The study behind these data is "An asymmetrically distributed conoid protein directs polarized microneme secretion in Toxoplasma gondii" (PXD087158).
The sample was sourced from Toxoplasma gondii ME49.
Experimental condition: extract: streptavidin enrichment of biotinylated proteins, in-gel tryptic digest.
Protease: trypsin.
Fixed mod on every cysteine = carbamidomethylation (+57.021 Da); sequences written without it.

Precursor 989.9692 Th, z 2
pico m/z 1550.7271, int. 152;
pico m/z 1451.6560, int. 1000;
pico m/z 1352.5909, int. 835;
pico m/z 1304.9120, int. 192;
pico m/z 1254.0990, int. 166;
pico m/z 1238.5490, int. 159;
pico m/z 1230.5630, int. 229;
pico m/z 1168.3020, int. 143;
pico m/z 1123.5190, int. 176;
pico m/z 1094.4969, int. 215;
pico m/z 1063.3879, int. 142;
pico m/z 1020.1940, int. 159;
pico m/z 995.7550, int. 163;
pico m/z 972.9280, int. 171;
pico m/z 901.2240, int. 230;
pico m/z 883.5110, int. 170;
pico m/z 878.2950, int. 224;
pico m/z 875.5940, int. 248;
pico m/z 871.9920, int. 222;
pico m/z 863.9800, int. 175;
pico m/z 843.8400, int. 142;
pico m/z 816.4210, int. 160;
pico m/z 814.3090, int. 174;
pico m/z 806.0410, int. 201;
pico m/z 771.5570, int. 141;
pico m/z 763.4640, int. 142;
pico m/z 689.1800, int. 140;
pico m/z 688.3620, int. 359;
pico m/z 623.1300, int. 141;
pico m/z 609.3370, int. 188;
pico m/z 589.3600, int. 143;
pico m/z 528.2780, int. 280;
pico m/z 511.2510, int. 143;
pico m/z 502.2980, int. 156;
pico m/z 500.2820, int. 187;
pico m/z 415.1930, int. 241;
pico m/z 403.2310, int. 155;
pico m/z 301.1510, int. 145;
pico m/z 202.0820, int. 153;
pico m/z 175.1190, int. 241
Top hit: LNSNVVNDCFQGEVEVR [0.99]
Monoisotopic mass: 1977.9214 Da; Explained intensity: 54%; Backbone bonds with an ion: 10 of 16; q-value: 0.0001; Organism: Toxoplasma gondii; Order taken from the database: L1-N4, C9-F10, G12-E13, E15-V16
Explained peaks:
ion	m/z
y1	175.1190
internal NS	202.0820
internal SNV	301.1510
y3	403.2310
internal NSNV	415.1930
a5	500.2820
y4	502.2980
b5-NH3	511.2510
b5	528.2780
b6-H2O	609.3370
y6	688.3620
y7	816.4210
y9	1123.5190
y10	1238.5490
y11	1352.5909
y12	1451.6560
y13	1550.7271